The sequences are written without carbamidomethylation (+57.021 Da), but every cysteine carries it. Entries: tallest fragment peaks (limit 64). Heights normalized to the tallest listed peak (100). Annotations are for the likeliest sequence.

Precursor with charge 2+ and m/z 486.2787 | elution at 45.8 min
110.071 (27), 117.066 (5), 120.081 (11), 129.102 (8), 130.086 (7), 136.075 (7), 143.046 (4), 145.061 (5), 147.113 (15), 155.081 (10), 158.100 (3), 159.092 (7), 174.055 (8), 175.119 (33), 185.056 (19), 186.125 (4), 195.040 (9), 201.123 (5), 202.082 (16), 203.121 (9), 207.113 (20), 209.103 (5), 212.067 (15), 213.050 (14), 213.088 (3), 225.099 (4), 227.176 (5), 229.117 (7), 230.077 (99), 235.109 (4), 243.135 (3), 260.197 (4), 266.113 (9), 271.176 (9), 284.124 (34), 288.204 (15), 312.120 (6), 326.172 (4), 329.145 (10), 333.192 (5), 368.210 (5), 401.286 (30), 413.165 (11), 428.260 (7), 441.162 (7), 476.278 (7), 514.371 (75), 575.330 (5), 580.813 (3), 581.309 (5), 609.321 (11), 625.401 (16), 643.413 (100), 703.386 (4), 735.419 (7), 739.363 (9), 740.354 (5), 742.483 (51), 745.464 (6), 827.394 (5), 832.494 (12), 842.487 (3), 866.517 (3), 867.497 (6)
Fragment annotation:
- 175.119: y1
- 288.204: y2
- 401.286: y3
- 514.371: y4
- 643.413: y5
- 742.483: y6
- 230.077: b2
- 329.145: b3
- 271.176: y2-NH3
- 625.401: y5-H2O
- 212.067: b2-H2O
- 213.050: b2-NH3
- 312.120: b3-NH3
- 441.162: b4-NH3
- 202.082: a2
- 201.123: int(VE-CO)
- 227.176: int(LI)
- 229.117: int(VE)
- 243.135: int(EL)
Likeliest peptide: DNVELILR
Est. probability: 0.99
Calculated mass: 970.5447 Da | Mass error: -2.0 ppm | Share of listed intensity explained: 58% | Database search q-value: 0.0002 | Protein match: ARF GTPase-activating protein GIT2 (Git2, Q9JLQ2) | Location: 366-373 | Residues the ladder does not order: D1-N2

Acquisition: The study's record names Homo sapiens and Mus musculus. Recorded for this sample: strain: C57BL/6; material: cerebellum; genotype: Sacs knockout; extract: whole tissue lysate (8 M urea); method: Orbitrap Exploris 480. Digestion of the proteins employed trypsin. Fragmentation | HCD.